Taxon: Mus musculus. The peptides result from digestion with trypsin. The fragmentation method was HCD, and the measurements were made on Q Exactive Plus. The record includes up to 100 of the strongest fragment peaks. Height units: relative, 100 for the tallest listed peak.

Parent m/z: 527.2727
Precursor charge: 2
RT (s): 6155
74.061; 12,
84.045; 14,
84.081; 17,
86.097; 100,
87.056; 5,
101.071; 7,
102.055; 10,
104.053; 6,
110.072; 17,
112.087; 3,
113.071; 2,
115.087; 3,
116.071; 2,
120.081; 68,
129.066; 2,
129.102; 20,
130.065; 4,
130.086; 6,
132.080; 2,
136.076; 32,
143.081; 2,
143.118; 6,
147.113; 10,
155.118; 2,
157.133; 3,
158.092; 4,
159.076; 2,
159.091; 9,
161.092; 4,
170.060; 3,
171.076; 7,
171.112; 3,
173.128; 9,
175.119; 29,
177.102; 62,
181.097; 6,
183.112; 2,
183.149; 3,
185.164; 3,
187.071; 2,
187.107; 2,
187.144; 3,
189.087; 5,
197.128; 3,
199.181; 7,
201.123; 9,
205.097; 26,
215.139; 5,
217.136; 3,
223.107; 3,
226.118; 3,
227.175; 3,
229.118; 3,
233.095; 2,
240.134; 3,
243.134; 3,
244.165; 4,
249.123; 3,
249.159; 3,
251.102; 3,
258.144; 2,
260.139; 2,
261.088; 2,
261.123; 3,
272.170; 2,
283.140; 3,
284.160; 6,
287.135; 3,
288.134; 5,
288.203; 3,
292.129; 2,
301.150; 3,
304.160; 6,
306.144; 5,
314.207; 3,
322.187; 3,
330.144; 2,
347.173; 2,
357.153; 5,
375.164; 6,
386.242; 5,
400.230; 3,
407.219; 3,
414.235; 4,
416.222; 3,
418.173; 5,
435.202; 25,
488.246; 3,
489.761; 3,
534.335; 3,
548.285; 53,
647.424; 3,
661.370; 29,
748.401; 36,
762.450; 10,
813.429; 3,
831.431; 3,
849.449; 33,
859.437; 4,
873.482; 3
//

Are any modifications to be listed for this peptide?
No reportable modification.

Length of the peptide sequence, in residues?
Residue count: 9.

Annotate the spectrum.
175.12: y1 +R | 304.16: y2 +E | 435.20: y3 +M | 548.29: y4 +L | 661.37: y5 +L | 748.40: y6 +S | 849.45: y7 +T | 205.10: b2 +GF | 306.14: b3 +T | 158.09: y1-17 | 287.14: y2-17 | 418.17: y3-17 | 831.43: y7-18 | 416.22: y7-18^2 | 489.76: y8-18^2 | 288.13: b3-18 | 375.16: b4-18 | 488.25: b5-18 | 177.10: a2 | 161.09: TS-28 internal | 171.08: TS-18 internal | 173.13: SL-28 internal | 183.11: SL-18 internal | 189.09: TS internal | 199.18: LL-28 internal | 201.12: SL internal | 227.18: LL internal | 233.10: ME-28 internal | 249.12: FT internal | 261.09: ME internal | 314.21: SLL internal | 74.06: imm. T | 84.05: imm. E-18 | 86.10: imm. L/I | 102.06: imm. E | 104.05: imm. M | 112.09: imm. R-17 | 120.08: imm. F

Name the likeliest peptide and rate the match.
#1 GFTSLLMER (0.99)

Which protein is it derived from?
Tubulin alpha chain-like 3 (Tubal3, Q3UX10), residues 155 to 163 (other genes whose proteins hold it: 6).

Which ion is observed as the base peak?
m/z 86.097 is imm. L/I: the immonium ion of leucine or isoleucine.

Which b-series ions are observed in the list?
b2 and b3.

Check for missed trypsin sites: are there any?
No site was missed.